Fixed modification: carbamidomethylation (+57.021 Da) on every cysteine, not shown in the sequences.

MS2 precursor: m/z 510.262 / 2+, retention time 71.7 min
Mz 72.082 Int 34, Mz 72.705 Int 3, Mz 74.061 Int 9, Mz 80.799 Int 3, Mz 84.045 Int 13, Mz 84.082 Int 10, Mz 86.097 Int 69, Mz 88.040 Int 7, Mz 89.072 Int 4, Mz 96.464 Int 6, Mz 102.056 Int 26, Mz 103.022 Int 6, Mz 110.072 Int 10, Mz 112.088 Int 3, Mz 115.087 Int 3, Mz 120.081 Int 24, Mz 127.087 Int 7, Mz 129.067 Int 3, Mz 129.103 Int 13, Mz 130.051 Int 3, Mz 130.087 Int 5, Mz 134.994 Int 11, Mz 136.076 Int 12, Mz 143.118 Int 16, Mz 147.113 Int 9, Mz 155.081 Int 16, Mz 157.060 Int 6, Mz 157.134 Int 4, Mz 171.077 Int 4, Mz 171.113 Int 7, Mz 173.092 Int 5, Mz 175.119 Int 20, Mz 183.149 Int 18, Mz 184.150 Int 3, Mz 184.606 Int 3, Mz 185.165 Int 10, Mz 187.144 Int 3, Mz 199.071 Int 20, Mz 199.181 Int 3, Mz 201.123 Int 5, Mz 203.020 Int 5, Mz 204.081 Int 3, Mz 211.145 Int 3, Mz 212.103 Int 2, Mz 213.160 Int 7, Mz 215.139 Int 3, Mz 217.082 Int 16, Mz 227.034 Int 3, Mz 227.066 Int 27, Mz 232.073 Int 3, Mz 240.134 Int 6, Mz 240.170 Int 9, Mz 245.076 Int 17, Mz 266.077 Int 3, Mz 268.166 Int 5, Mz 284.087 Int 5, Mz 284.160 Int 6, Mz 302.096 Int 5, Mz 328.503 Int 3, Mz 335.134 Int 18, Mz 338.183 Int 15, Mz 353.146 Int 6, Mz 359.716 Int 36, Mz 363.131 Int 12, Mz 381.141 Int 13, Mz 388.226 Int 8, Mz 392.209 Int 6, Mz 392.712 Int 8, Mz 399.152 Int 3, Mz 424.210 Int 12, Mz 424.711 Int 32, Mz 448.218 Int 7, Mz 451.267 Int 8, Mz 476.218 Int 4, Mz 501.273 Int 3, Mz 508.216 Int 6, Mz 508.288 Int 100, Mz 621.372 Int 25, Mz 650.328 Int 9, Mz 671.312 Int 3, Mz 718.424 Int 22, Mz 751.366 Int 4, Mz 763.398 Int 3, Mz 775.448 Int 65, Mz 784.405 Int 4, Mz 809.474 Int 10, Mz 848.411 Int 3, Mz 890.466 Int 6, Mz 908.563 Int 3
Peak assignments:
175.119 y_1 +R
338.183 y_2 +Y
451.267 y_3 +L
508.288 y_4 +G
621.372 y_5 +I
718.424 y_6 +P
359.716 y_6 2+
775.448 y_7 +G
388.226 y_7 2+
890.466 y_8 +D
130.051 b_1 +(+42.01)-S
245.076 b_2 +D
302.096 b_3 +G
399.152 b_4 +P
227.066 b_2-H2O
284.087 b_3-H2O
381.141 b_4-H2O
102.056 a_1
217.082 a_2
127.087 int. GP-CO
143.118 int. IG-CO
155.081 int. GP
171.113 int. IG
183.149 int. PI-CO
211.145 int. PI
268.166 int. GPI
86.097 L/I immonium
88.040 D immonium
112.088 R-NH3 immonium
136.076 Y immonium
184.150 int. PI-CO isotope
Assignment: (+42.01)-SDGPIGLYR, probability 0.80
Neutral mass: 1018.509 Da

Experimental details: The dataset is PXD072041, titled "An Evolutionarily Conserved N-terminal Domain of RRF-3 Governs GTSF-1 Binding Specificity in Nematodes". Species listed for the study: Caenorhabditis briggsae and Pristionchus pacificus. The study tests whether the nematode GTSF-1 binds the RNA-dependent RNA polymerase RRF-3, rather than PIWI, across nematode species, and maps the binding domain. Immunoprecipitation with mass spectrometry of GTSF-1 from gravid adult lysates of C. briggsae and P. pacificus was compared with rabbit IgG control pull-downs or gtsf-1 deletion animals, with 4 biological replicates. Experimental condition: material: whole animals (gravid adults); genotype: wild type; treatment: IgG control (rabbit IgG); time: adult; extract: immunoprecipitation. Proteolysis was carried out with trypsin. Acquisition details: instrument Q Exactive Plus, fragmentation HCD.